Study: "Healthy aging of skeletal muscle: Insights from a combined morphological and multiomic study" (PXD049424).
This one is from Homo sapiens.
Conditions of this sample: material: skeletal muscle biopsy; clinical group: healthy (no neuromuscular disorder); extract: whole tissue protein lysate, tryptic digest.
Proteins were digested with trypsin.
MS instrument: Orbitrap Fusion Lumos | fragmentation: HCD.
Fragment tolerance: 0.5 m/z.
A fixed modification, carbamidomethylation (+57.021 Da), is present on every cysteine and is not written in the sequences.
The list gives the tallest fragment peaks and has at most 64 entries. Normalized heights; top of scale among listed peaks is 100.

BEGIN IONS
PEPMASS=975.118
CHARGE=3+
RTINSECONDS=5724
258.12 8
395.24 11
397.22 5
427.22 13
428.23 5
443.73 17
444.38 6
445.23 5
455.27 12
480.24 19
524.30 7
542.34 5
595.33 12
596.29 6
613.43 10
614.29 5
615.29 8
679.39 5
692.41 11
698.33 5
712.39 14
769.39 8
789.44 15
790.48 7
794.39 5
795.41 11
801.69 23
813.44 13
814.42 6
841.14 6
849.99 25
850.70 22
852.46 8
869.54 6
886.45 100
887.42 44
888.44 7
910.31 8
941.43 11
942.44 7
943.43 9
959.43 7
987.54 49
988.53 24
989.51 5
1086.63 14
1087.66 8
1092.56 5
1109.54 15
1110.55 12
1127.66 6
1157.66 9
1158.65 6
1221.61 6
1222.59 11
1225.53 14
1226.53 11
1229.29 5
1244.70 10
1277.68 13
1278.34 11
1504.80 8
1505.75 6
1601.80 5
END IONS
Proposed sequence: NMTS[Phospho]PIADFPAPPPYSAVTPPPDAFSR
Probability: 0.80
Other candidates: NMT[Phospho]SPIADFPAPPPYSAVTPPPDAFSR (prob. 0.15)
Protein: Synaptopodin-2 (SYNPO2, Q9UMS6)
Residues: 608-634
Measured neutral mass: 2922.332 Da
Peak labels (first sequence):
y8: 886.45
y9: 987.54
y8 iso1: 887.42
y16(2+): 849.99
y9 iso1: 988.53
y15(2+): 801.69
y4: 480.24
y8(2+): 443.73
y7: 789.44
y10: 1086.63
b11: 1225.53
y5: 595.33
y7(2+): 395.24
b7: 795.41
b23(2+): 1222.59
y6: 692.41
b11 iso1: 1226.53
y12: 1244.70
y11: 1157.66
y10 iso1: 1087.66
b8: 910.31
y14: 1504.80
y7 iso1: 790.48
b9-H3PO4: 959.43
y8-NH3: 869.54
y5 iso1: 596.29
y11 iso1: 1158.65
b11-H3PO4: 1127.66
y14 iso1: 1505.75
y15: 1601.80